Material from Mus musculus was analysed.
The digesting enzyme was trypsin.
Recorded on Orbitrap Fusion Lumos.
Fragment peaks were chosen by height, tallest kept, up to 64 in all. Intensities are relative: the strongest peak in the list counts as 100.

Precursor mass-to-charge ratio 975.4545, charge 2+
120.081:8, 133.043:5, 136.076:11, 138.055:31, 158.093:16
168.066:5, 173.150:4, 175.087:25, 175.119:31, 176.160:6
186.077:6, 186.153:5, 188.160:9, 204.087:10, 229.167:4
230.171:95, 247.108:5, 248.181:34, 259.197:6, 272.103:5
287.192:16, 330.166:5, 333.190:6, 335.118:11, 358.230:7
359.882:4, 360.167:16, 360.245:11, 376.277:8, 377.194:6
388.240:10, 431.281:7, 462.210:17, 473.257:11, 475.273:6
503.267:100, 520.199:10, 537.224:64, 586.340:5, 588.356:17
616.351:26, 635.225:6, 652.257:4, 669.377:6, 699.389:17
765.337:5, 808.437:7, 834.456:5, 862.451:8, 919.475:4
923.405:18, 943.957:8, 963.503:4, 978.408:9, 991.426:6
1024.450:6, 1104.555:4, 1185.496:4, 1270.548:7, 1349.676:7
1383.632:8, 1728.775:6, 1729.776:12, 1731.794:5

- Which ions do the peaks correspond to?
  175.12 (y1) | 377.19 (y2) | 537.22 (y3) | 652.26 (y4) | 765.34 (y5) | 923.41 (y7) | 462.21 (y7 2+) | 1024.45 (y8) | 287.19 (b1) | 388.24 (b2) | 503.27 (b3) | 616.35 (b4) | 158.09 (y1-NH3) | 360.17 (y2-NH3) | 520.20 (y3-NH3) | 635.23 (y4-NH3) | 1270.55 (y10-CH4SO) | 1383.63 (y11-CH4SO) | 699.39 (b5-CH4SO) | 862.45 (b6-CH4SO) | 963.50 (b7-CH4SO) | 1349.68 (b11-CH4SO) | 259.20 (a1) | 360.25 (a2) | 475.27 (a3) | 588.36 (a4) | 330.17 (internal TDI) | 133.04 (Imm-C(cam)) | 136.08 (Imm-Y) | 230.17 (cleaved tag)

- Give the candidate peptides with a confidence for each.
  [TMT6plex]-GTDIM[Oxidation]YTGTLDC[Carbamidomethyl]W[Oxidation]R
Posterior probability: 90%

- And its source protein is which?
  ADP/ATP translocase 2 (Slc25a5, P51881), residues 246 to 259.

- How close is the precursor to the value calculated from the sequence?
  The error is +4.2 ppm relative to the theoretical m/z of 975.4504.

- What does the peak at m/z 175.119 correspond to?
  m/z: 175.119 | Ion: y1 | Description: the last residue (R), charge 1+